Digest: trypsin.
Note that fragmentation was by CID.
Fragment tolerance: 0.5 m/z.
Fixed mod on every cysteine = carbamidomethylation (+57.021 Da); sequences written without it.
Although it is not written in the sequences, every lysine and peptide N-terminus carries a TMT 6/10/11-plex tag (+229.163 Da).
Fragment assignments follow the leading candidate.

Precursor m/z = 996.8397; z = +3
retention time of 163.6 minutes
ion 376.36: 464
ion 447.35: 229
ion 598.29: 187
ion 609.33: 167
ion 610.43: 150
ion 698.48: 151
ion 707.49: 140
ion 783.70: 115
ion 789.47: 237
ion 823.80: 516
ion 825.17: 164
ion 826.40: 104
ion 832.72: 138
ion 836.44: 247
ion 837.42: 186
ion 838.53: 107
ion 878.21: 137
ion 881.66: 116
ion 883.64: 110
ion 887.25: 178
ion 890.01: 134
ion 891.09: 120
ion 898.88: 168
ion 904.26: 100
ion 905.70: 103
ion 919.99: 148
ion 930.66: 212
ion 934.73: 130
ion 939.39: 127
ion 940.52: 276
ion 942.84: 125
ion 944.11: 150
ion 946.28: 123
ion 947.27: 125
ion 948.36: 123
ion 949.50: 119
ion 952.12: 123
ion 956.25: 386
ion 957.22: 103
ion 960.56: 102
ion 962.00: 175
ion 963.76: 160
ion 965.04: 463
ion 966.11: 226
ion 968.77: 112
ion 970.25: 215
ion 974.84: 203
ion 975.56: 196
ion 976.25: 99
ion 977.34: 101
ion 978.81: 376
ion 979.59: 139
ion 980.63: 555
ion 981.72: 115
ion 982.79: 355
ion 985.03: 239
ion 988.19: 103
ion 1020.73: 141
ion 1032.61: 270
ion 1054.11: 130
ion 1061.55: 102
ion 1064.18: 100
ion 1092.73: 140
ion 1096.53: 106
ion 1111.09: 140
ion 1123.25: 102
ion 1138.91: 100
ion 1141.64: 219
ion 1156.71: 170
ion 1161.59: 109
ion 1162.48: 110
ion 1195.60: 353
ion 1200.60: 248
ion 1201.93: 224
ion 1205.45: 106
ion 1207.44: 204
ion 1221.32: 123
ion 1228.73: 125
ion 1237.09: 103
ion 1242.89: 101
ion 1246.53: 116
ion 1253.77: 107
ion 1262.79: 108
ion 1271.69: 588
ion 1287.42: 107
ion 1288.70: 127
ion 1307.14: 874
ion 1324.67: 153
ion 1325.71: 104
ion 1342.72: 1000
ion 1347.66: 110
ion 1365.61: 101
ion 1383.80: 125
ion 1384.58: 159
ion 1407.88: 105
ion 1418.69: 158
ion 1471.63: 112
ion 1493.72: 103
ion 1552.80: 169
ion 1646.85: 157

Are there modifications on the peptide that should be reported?
The answer is no.

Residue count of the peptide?
21 residues long.

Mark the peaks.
{"376.36": "y1 +K", "447.35": "y2 +A", "707.49": "y4 +ME", "836.44": "y5 +E", "1646.85": "y12", "823.80": "y12++", "978.81": "y14++ +YF", "789.47": "b5", "1032.61": "b7 +DQ", "1195.60": "b8 +Y", "1342.72": "b9 +F", "1552.80": "b11 +PL", "956.25": "b14++ +TQE", "1020.73": "b15++ +E", "1271.69": "b19++", "1307.14": "b20++ +A", "1061.55": "y7-NH3", "1324.67": "b9-H2O", "1262.79": "b19-H2O++"}

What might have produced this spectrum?
SEMLVDQYFPLTQEELEMEAK 0.99

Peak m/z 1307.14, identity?
It is b20++ at m/z 1307.14: the first 20 residues (SEMLVDQYFPLTQEELEMEA), charge 2+.

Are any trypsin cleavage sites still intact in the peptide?
No missed sites.